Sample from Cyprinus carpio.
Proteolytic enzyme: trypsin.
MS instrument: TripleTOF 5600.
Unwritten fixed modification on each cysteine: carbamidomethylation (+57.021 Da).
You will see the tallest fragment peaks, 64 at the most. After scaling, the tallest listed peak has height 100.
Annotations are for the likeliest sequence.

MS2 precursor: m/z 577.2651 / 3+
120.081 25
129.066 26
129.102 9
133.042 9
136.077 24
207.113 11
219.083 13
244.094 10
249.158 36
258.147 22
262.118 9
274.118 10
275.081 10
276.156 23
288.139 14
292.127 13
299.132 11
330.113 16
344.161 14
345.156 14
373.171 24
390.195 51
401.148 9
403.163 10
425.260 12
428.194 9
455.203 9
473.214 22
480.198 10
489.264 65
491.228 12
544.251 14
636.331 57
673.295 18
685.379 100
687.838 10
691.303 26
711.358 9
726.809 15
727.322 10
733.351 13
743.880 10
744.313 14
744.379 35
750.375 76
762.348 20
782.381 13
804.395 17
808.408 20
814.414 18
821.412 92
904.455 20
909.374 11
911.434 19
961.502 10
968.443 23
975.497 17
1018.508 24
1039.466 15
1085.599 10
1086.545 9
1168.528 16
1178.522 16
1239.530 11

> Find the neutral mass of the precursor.
A neutral mass of 1728.773 Da follows from (m/z − 1.00728) × 3.

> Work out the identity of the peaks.
F immonium = 120.081 | b2 = 129.066 | y1-18 = 129.102 | int. NE = 244.094 | y2-18 = 258.147 | int. NF = 262.118 | int. GSF-18 = 274.118 | y2 = 276.156 | int. GSF = 292.127 | b5 = 344.161 | y3-17 = 373.171 | y3 = 390.195 | b6-18 = 473.214 | y4 = 489.264 | b6 = 491.228 | b7-18 = 544.251 | y5 = 636.331 | b8-18 = 673.295 | b8 = 691.303 | y6-17 = 733.351 | y6 = 750.375 | b9 = 762.348 | y7-17 = 804.395 | y7 = 821.412 | y8-64 = 904.455 | b10 = 909.374 | y8 = 968.443 | y10 = 1168.528

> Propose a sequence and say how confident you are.
AGAGSFAEAM(ox)ANFVNEK (confidence 0.99)

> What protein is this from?
Keratin, type I cytoskeletal 47 kDa-like (LOC109084359, A0A9Q9ZTI9), residues 120 to 136; number of other genes with the same peptide: 10.

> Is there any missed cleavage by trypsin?
No site was missed.

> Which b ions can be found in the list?
b2, b5, b6, b8, b9 and b10.